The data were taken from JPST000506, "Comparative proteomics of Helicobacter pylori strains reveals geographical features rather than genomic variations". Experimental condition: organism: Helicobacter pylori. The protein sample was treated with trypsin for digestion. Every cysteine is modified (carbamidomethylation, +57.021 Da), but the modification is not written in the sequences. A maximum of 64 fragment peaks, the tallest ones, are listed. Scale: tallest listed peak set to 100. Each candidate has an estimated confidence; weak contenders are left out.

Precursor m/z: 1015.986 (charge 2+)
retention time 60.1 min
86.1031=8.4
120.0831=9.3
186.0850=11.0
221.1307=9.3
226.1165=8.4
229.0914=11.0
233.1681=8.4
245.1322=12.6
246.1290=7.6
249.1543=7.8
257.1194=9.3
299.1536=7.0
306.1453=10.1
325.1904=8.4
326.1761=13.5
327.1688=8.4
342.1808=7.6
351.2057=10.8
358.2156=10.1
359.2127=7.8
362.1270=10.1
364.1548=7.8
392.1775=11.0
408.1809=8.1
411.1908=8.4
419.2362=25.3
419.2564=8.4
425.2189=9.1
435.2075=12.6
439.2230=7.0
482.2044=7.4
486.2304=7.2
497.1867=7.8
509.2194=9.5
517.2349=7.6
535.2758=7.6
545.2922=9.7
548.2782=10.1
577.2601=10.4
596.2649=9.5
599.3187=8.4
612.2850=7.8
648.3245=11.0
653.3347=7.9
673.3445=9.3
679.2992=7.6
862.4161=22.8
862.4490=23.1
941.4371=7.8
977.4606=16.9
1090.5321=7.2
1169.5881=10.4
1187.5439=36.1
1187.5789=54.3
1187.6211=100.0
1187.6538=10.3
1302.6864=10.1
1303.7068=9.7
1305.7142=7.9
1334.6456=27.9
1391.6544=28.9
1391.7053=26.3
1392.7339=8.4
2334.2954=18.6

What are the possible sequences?
1) LYDTFGFPLDLTNDMLR (prob. 99%)

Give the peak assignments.
imm F: 120.0831
TFG internal: 306.1453
FPL internal: 358.2156
b3: 392.1775
y3: 419.2362
y4-17: 517.2349
y5: 648.3245
b6-18: 679.2992
y7: 862.4490
b8: 941.4371
y8: 977.4606
y10-18: 1169.5881
y10: 1187.6211
y12: 1391.7053

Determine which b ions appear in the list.
b3 and b8.

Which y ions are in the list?
y3, y5, y7, y8, y10 and y12.

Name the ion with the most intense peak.
The m/z 1187.6211 peak is y10, meaning the last 10 residues (PLDLTNDMLR), charge 1+.

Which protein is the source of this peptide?
Alanine--tRNA ligase (alaS, P56452, Helicobacter pylori), residues 385 to 401.